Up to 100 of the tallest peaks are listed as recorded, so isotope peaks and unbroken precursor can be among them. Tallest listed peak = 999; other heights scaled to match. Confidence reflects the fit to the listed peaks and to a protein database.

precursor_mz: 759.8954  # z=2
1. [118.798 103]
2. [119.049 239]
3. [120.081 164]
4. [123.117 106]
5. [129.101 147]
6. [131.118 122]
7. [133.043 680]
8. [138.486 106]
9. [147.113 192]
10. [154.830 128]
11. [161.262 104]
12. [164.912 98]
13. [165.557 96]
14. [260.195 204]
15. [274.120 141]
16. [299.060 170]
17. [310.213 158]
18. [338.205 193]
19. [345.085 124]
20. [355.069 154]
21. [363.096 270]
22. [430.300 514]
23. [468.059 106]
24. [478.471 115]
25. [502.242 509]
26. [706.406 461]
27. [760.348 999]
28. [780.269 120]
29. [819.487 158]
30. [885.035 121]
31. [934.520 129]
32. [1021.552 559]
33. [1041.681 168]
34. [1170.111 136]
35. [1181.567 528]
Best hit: [Gln->pyro-Glu]-QLIC[Carbamidomethyl]SDIFEGLLK
ID confidence: 99%
Mods: cyclisation to pyroglutamate on the N-terminus and carbamidomethylation on C4
Precursor mass error: -2.4 ppm
Intensity explained: 56%
Cleavages seen: 8 of 12
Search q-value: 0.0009
Organism: Dictyostelium discoideum
Precursor neutral mass: 1517.776 Da
Explained peaks: 120.081 imm F, 129.101 y1-H2O, 133.043 imm C(cam), 147.113 y1, 260.195 y2, 274.120 internal IC[Carbamidomethyl], 310.213 a3, 338.205 b3, 345.085 internal C[Carbamidomethyl]SD-H2O, 363.096 internal C[Carbamidomethyl]SD, 430.300 y4, 706.406 y6, 819.487 y7, 934.520 y8, 1021.552 y9, 1181.567 y10

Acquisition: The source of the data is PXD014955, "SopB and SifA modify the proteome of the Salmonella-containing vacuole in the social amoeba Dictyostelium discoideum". Organisms in this study: Dictyostelium discoideum and Salmonella enterica subsp. enterica serovar Typhimurium str. 14028S. The sample: fraction: gel slice 2. The proteins were cleaved with trypsin. How were the spectra acquired? On Q Exactive, using HCD.